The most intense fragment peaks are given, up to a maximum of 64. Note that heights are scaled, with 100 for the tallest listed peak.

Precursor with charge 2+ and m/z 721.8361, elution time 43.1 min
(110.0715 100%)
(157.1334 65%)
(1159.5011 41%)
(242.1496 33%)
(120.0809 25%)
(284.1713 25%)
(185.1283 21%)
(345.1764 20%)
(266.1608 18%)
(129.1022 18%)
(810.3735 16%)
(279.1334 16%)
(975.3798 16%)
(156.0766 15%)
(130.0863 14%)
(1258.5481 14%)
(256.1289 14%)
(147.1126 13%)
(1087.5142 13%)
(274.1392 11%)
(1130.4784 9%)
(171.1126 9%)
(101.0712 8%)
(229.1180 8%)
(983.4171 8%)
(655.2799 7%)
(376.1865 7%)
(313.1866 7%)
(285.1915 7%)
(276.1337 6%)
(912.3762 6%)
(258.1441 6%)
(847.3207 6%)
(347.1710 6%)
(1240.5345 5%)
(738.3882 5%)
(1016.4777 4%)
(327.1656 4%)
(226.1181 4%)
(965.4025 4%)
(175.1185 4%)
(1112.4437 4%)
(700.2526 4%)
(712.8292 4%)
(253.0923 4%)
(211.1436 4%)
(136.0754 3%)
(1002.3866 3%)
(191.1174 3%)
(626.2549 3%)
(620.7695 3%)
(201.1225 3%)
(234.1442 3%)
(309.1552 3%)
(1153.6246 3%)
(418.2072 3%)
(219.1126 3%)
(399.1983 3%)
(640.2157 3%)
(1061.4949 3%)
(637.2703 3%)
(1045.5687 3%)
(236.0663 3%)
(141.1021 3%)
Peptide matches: {"AIGAFAAADSFDHK with a sodium ion in place of a proton (+21.982 Da) (unlocalised)": 0.90}
From protein: Parvalbumin alpha (Pvalb, P32848) | Protein positions: 15-28
Peak annotations:
110.0715,imm H
120.0809,imm F
129.1022,y1-H2O
130.0863,y1-NH3
147.1126,y1
157.1334,a2
171.1126,int(IG)
185.1283,b2
191.1174,int(AF-CO)
219.1126,int(AF)
242.1496,b3
253.0923,int(DH)
266.1608,y2-H2O
276.1337,int(GAF)
284.1713,y2
285.1915,a4
313.1866,b4
347.1710,int(GAFA)
399.1983,y3
620.7695,y12-H2O++
712.8292,precursor-H2O++
810.3735,b9
912.3762,y8
965.4025,y9-H2O
983.4171,y9
1130.4784,y10
1159.5011,b12
1240.5345,y12-H2O
1258.5481,y12

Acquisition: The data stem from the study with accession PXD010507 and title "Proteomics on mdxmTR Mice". Material from Mus musculus was analysed. Conditions of this sample: strain: mdxmTR; material: skeletal muscle. The sample was digested using trypsin. Which instrument? Q Exactive.